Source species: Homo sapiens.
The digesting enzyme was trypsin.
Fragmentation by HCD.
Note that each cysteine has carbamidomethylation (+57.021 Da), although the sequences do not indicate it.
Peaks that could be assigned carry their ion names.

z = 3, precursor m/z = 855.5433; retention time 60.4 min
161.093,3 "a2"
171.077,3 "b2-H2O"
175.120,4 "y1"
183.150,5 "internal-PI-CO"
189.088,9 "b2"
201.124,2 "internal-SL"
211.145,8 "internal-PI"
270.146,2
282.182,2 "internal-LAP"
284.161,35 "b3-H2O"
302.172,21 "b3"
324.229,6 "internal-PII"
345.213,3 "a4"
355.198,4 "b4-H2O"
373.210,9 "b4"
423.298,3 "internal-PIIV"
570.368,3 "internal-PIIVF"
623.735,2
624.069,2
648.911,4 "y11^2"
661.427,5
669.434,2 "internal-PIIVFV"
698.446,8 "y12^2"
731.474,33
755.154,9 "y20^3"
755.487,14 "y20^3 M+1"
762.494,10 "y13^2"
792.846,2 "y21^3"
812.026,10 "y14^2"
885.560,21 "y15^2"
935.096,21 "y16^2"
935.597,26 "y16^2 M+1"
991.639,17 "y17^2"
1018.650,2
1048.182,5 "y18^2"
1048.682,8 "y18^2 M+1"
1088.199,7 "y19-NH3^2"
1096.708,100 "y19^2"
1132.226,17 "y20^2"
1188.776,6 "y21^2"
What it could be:
* TSLAPIIVFVKVSSPKVLQRLIR: 99%
PTMs: none; Molecular formula: C120H210N32O29; Error: +5.4 ppm; Bonds covered: 12 of 22; Protein: Voltage-dependent L-type calcium channel subunit beta-3 (CACNB3, P54284); Precursor neutral mass: 2563.608 Da